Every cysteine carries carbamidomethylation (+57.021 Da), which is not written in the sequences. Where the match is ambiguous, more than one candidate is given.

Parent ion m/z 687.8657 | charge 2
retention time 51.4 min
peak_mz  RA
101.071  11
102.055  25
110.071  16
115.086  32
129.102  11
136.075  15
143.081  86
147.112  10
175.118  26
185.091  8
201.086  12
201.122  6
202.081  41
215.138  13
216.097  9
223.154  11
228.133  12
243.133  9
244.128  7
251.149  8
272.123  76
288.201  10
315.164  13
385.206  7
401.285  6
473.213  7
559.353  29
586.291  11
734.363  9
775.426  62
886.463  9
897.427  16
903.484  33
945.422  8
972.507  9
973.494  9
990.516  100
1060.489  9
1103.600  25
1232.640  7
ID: AAELSQSQ(deam)GTIIR
ID confidence: confident
PTMs: deamidation on Q8; Chemical formula: C57H99N17O22; Theoretical neutral mass: 1373.7151 Da; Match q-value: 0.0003; Organism: Sparus aurata; Observed mass: 1373.717 Da; Residues whose order the peaks leave open: S7-Q8, G9-T10
Interpreted peaks: 175.118 (y(1) +R) | 288.201 (y(2) +I) | 401.285 (y(3) +I) | 559.353 (y(5) +GT) | 775.426 (y(7) +SQ(deam)) | 903.484 (y(8) +Q) | 990.516 (y(9) +S) | 1103.600 (y(10) +L) | 1232.640 (y(11) +E) | 143.081 (b(2) +AA) | 272.123 (b(3) +E) | 385.206 (b(4) +L) | 886.463 (y(8)-NH3) | 972.507 (y(9)-H2O) | 973.494 (y(9)-NH3) | 115.086 (a(2)) | 244.128 (a(3)) | 201.086 (int AE) | 201.122 (int LS) | 215.138 (int TI) | 216.097 (int SQ) | 243.133 (int EL) | 101.071 (Imm-Q) | 102.055 (Imm-E)

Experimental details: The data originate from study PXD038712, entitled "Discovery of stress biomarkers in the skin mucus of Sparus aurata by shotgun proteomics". Sample species: Sparus aurata. The digesting enzyme was trypsin. The mass spectrometer used for acquisition was Q Exactive.